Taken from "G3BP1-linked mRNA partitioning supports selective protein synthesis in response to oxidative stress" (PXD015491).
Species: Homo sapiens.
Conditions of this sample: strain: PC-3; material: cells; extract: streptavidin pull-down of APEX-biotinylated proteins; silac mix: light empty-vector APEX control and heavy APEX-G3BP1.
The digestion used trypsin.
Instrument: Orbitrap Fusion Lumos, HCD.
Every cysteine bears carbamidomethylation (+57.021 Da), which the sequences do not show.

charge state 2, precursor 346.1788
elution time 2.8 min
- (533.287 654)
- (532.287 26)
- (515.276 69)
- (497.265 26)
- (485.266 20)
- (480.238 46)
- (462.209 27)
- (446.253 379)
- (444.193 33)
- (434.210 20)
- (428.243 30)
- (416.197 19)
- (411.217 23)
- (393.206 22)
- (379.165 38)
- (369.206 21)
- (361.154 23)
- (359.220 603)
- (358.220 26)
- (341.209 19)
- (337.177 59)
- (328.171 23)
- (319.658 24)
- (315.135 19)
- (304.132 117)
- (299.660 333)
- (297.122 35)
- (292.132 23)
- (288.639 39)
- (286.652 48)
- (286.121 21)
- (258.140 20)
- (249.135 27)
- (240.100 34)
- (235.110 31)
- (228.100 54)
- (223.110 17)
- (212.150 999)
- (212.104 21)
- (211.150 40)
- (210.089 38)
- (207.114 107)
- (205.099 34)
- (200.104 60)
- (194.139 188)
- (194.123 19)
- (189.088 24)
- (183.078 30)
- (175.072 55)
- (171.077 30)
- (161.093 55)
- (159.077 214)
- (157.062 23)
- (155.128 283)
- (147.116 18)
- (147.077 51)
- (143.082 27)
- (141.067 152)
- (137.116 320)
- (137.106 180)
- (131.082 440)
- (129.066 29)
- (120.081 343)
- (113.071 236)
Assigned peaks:
ion	m/z
y2	212.150
y5	533.287
y3	359.220
a2	131.082
y4	446.253
imm F	120.081
y1-H2O	137.116
y1	155.128
b2	159.077
y2-H2O	194.139
b2-H2O	141.067
int(SF-CO)	207.114
y5-H2O	515.276
p-H2O 2+	337.177
int(SS)	175.072
int(TS-CO)	161.093
b3-H2O	228.100
int(SS-CO)	147.077
int(SSFG)	379.165
int(FG)	205.099
int(SF)	235.110
int(TS-H2O)	171.077
y4-H2O	428.243
b5-H2O	462.209
int(TS)	189.088
int(SS-H2O)	157.062
int(SFG)	292.132
y5-H2O 2+	258.140
y3-H2O	341.209
b4-H2O	315.135
Match: GTSSFGK(+8) - confident, 99%
Modified residues: a heavy SILAC label on K7
Calculated monoisotopic mass: 690.3428 Da
Intensity explained: 76%
Backbone bonds with an ion: 5 of 6
Species: Homo sapiens